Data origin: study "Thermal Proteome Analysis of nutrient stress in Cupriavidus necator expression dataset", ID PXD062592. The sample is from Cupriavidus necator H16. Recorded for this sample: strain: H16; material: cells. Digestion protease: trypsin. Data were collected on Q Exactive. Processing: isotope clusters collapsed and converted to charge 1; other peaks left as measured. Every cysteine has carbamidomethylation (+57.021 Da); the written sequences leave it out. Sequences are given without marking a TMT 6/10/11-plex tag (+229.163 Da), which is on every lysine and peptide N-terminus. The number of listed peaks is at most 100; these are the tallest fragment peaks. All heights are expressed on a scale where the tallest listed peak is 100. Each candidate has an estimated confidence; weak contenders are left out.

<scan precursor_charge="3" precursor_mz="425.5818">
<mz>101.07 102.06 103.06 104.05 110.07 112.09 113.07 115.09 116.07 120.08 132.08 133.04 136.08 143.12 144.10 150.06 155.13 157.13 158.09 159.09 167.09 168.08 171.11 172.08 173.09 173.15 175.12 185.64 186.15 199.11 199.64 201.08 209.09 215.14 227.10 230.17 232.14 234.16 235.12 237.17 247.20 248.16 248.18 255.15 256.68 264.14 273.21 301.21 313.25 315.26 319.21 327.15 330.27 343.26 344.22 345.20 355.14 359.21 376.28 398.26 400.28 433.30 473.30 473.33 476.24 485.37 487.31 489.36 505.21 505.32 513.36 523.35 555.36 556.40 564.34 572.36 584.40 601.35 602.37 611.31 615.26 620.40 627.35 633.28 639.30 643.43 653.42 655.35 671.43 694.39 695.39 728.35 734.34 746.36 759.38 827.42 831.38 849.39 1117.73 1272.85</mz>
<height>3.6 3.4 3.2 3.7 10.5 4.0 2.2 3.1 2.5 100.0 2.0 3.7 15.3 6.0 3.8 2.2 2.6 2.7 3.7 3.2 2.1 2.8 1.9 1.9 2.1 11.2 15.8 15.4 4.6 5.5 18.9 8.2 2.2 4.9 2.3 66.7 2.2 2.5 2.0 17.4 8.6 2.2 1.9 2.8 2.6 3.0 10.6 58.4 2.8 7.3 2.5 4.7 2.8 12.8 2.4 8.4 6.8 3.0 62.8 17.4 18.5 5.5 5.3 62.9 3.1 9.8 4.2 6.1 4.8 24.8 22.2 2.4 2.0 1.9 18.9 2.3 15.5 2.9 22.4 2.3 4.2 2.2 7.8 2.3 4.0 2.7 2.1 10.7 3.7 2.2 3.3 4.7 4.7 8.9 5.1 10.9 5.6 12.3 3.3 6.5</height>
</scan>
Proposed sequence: APPCFPK [probable]
Modifications: only the fixed ones | Elemental formula: C54[13C]8H97N11[15N]2O13S | Precursor mass error: -1.8 ppm | Share of listed intensity explained: 45% | Neutral mass: 1273.724 Da
Fragment ions: 120.08 immonium F; 230.17 whole tag; 473.33 y2+; 376.28 y1+; 301.21 b1+; 237.17 y2++; 398.26 b2+; 655.35 b4+; 273.21 a1+; 627.35 a4+; 355.14 int PPC; 133.04 immonium C(cam); 620.40 y3+